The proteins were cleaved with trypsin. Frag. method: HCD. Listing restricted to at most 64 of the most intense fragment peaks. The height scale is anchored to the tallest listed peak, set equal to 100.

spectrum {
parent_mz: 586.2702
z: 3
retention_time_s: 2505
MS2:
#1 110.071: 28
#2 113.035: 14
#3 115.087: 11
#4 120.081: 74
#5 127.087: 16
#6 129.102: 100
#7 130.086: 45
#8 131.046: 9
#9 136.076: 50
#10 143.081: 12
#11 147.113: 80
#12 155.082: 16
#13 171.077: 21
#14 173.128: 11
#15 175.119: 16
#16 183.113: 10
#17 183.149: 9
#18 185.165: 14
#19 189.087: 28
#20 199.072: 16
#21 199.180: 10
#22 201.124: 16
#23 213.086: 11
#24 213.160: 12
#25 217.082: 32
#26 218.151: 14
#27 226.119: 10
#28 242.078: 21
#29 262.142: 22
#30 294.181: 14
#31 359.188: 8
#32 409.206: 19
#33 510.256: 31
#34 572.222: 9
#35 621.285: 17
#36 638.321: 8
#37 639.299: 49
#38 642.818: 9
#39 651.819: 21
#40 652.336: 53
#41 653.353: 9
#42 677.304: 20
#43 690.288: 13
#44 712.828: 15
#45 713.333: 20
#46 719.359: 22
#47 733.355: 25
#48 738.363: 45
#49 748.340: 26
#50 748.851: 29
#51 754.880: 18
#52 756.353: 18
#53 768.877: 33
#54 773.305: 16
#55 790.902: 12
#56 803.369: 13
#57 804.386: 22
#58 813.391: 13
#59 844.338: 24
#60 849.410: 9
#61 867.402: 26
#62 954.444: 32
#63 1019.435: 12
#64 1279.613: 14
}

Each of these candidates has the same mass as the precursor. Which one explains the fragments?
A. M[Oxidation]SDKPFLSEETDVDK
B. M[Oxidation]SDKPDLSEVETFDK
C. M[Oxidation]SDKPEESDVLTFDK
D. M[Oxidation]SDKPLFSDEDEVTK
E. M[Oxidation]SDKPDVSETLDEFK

Selected: B, M[Oxidation]SDKPDLSEVETFDK. Looking at matched b and y ions, we get 4 for A, 13 for B, 6 for C, 2 for D and 4 for E.

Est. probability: 0.99
Peak identities:
| m/z | ion |
|---|---|
| 120.081 | F immonium |
| 129.102 | y1-H2O |
| 130.086 | y1-NH3 |
| 147.113 | y1 |
| 171.077 | b2-CH4SO |
| 262.142 | y2 |
| 409.206 | y3 |
| 510.256 | y4 |
| 621.285 | y5-H2O |
| 639.299 | y5 |
| 690.288 | b6 |
| 738.363 | y6 |
| 748.340 | b13++ |
| 803.369 | b7 |
| 849.410 | y7-H2O |
| 867.402 | y7 |
| 954.444 | y8 |
| 1019.435 | b9 |
| 1279.613 | y11 |